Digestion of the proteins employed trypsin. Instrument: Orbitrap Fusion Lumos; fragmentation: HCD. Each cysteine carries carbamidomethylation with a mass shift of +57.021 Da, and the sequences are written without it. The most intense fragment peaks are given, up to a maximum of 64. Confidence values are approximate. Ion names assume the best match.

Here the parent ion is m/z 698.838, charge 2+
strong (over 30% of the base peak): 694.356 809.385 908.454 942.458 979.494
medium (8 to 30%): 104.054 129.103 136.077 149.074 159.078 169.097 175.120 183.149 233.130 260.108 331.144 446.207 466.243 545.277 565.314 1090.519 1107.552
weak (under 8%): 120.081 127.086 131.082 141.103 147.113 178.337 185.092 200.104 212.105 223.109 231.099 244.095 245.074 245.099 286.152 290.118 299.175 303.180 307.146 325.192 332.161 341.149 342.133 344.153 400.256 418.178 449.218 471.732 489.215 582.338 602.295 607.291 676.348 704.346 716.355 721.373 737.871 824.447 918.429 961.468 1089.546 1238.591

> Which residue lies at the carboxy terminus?
R (arginine).

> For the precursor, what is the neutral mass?
1395.661 Da, which is the difference m/z − 1.00728 multiplied by 2.

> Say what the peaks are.
104.054: imm M
131.082: a2
136.077: imm Y
159.078: b2
175.120: y1
200.104: internal QA
260.108: internal MQ
286.152: y2-17
290.118: b3
299.175: internal QAV
303.180: y2
331.144: internal AMQ
418.178: b4
449.218: y3-17
466.243: y3
489.215: b5
545.277: y9-18(2+)
565.314: y4
676.348: y5-18
694.356: y5
809.385: y6
908.454: y7
979.494: y8
1089.546: y9-18
1090.519: y9-17
1107.552: y9
1238.591: y10

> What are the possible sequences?
1. SAMQAVDEVYQR (prob. 0.99)